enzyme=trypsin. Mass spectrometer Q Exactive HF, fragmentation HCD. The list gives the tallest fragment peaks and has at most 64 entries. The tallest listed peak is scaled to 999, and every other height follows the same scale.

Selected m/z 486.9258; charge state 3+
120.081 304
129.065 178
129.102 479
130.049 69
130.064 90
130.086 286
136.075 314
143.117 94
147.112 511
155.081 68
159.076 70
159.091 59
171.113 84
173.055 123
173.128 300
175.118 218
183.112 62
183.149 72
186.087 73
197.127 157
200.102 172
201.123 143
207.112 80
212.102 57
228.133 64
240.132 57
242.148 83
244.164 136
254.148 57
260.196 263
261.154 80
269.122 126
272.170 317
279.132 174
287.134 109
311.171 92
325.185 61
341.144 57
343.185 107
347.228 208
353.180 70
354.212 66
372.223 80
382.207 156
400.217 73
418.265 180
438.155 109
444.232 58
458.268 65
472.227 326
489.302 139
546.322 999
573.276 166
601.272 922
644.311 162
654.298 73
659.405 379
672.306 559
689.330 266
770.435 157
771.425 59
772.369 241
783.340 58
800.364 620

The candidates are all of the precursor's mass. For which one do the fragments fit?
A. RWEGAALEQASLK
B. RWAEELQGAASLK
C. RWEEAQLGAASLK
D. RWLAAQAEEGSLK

C; RWEEAQLGAASLK.

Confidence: 0.99
Ions assigned:
- int GA, 129.065
- y1-H2O, 129.102
- y1-NH3, 130.086
- int LG-CO, 143.117
- y1, 147.112
- int AS, 159.076
- imm(W), 159.091
- int LG, 171.113
- int AQ, 200.102
- y4-NH3²⁺, 201.123
- int QL, 242.148
- y2, 260.196
- int GAAS, 287.134
- b2, 343.185
- y3, 347.228
- y4, 418.265
- a3, 444.232
- b3, 472.227
- y5, 489.302
- y6, 546.322
- a4, 573.276
- b4, 601.272
- a5, 644.311
- b5-H2O, 654.298
- y7, 659.405
- b5, 672.306
- y8-NH3, 770.435
- a6, 772.369
- b6-NH3, 783.340
- b6, 800.364